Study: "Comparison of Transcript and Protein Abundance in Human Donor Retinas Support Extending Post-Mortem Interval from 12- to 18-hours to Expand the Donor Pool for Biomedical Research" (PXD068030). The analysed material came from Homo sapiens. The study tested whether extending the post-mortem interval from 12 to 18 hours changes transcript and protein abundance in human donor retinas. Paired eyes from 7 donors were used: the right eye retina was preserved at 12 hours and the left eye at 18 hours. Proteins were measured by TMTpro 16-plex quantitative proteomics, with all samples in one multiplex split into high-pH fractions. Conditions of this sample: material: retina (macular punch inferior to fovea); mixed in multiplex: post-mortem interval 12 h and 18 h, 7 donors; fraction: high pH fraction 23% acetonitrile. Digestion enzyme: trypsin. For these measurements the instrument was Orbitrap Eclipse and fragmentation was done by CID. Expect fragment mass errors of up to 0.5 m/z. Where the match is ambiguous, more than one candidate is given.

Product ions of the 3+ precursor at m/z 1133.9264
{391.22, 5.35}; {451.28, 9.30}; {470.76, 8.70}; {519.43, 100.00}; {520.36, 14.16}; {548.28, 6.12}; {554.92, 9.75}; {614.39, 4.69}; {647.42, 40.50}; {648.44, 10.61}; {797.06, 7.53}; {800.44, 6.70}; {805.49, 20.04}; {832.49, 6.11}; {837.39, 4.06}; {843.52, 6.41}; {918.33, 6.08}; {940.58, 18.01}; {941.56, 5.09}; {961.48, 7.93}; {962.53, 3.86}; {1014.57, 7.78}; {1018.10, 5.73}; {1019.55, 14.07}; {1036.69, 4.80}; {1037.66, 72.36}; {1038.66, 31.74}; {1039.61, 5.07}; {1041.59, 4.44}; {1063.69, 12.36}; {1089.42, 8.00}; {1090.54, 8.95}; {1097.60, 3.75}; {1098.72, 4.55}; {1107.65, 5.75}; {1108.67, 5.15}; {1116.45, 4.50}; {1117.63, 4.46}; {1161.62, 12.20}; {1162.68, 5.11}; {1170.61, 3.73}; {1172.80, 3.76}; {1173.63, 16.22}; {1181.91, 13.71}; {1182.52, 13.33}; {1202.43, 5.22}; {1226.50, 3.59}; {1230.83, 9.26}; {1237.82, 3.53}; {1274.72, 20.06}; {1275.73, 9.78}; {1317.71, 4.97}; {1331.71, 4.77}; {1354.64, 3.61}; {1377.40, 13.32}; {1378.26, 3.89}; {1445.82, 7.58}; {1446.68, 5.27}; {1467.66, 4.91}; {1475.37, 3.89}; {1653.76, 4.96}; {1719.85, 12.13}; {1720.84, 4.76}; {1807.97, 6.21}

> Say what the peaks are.
451.28 y1, 647.42 y3, 843.52 y5, 940.58 y6, 470.76 y6^2, 1037.66 y7, 519.43 y7^2, 554.92 y8^2, 1237.82 y9, 797.06 y12^2, 1063.69 y17^2, 832.49 b5, 961.48 b6, 1161.62 b8, 1274.72 b9, 1331.71 b10, 1445.82 b11, 1807.97 b14, 1181.91 b19^2, 1230.83 b20^2, 1377.40 b23^2, 1019.55 y7-18, 648.44 y3+i, 941.56 y6+i, 962.53 b6+i, 1038.66 y7+i, 1162.68 b8+i, 1275.73 b9+i, 1446.68 b11+i

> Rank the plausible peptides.
[TMTpro]-QSVNVESILGNSC[Carbamidomethyl]DPEEEAPPPVPVK[TMTpro] (99%)